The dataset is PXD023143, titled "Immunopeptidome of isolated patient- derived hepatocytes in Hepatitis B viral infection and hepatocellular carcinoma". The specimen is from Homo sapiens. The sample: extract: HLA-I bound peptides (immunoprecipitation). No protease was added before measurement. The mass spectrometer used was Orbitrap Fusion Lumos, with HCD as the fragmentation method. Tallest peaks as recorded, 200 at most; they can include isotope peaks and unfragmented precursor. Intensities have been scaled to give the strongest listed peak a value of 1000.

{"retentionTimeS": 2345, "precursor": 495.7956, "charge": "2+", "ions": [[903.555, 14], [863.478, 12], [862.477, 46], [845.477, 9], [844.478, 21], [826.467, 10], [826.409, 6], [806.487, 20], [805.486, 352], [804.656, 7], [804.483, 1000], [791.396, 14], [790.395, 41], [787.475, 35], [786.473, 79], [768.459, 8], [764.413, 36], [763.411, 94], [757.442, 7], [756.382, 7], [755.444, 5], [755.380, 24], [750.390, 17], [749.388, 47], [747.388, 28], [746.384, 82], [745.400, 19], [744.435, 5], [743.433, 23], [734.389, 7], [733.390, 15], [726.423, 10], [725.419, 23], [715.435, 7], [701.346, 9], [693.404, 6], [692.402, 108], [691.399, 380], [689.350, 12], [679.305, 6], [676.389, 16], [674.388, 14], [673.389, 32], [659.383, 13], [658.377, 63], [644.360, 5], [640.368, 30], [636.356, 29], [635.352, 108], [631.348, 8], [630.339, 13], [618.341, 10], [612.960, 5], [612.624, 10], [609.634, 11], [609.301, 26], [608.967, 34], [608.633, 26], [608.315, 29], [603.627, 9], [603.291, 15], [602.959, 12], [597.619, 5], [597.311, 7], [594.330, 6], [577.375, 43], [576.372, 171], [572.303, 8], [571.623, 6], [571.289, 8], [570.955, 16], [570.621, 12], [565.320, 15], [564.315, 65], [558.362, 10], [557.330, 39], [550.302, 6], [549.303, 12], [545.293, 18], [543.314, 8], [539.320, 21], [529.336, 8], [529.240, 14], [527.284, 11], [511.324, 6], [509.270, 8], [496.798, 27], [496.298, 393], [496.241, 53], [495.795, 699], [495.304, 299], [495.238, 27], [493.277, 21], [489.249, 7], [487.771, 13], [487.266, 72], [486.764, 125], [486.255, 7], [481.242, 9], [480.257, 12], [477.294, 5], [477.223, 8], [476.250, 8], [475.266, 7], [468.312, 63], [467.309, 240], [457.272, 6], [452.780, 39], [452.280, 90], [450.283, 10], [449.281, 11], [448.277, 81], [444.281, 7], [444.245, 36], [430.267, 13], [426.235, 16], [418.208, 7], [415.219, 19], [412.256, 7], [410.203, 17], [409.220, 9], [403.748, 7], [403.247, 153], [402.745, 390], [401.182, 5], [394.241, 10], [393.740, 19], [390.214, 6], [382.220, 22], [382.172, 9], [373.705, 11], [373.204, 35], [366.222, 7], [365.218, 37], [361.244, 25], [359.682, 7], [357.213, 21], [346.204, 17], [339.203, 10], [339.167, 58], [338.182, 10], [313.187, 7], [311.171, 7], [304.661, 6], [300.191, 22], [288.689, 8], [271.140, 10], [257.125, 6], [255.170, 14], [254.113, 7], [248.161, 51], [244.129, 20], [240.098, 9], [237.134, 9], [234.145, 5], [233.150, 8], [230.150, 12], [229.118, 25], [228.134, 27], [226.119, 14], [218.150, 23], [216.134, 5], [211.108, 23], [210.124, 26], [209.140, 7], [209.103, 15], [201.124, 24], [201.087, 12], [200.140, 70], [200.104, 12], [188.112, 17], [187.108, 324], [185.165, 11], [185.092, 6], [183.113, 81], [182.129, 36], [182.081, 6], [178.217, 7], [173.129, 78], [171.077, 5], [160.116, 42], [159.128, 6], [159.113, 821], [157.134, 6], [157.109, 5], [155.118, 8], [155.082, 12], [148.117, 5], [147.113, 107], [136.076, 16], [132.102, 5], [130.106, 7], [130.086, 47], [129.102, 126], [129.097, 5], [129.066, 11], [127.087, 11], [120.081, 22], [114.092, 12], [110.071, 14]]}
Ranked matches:
- SVLDKSLTK | very strong
PTMs: none
Precursor error: +0.9 ppm
Bonds covered: 8 of 8
Protein match: Probable helicase with zinc finger domain (HELZ, P42694)
Species: Homo sapiens
Observed mass: 989.577 Da
Stretches of unproven order: none
Fragment assignments: 129.102 = y_1-H2O, 130.086 = y_1-NH3, 130.106 = y_1-H2O isotope, 147.113 = y_1, 148.117 = y_1 isotope, 159.113 = a_2, 160.116 = a_2 isotope, 173.129 = internal-SL-CO, 183.113 = internal-SL-H2O, 187.108 = b_2, 188.112 = b_2 isotope, 201.124 = internal-SL, 216.134 = internal-KS, 229.118 = internal-LD, 230.150 = y_2-H2O, 244.129 = internal-DK, 248.161 = y_2, 288.689 = y_5(2+), 300.191 = b_3, 346.204 = y_6(2+), 357.213 = internal-LDK, 361.244 = y_3, 393.740 = y_7-H2O(2+), 394.241 = y_7-H2O(2+) isotope, 402.745 = y_7(2+), 403.247 = y_7(2+) isotope, 403.748 = y_7(2+) 2nd isotope, 415.219 = b_4, 430.267 = y_4-H2O, 444.245 = internal-LDKS, 448.277 = y_4, 449.281 = y_4 isotope, 452.280 = y_8(2+), 452.780 = y_8(2+) isotope, 495.795 = parent(2+), 496.298 = parent(2+) isotope, 496.798 = parent(2+) 2nd isotope, 543.314 = b_5, 558.362 = y_5-H2O, 576.372 = y_5, 577.375 = y_5 isotope, 673.389 = y_6-H2O, 674.388 = y_6-H2O isotope, 691.399 = y_6, 692.402 = y_6 isotope, 693.404 = y_6 2nd isotope, 715.435 = a_7, 725.419 = b_7-H2O, 726.423 = b_7-H2O isotope, 743.433 = b_7, 744.435 = b_7 isotope, 786.473 = y_7-H2O, 787.475 = y_7-H2O isotope, 804.483 = y_7, 805.486 = y_7 isotope, 806.487 = y_7 2nd isotope, 826.467 = b_8-H2O, 844.478 = b_8, 845.477 = b_8 isotope, 903.555 = y_8
Likely co-fragmented peptide: QVQAAQFAK/2 at m/z 495.77, with 218.150 = y_2, 228.134 = b_2, 365.218 = y_3, 493.277 = y_4, 564.315 = y_5, 635.352 = y_6, 763.411 = y_7, 862.477 = y_8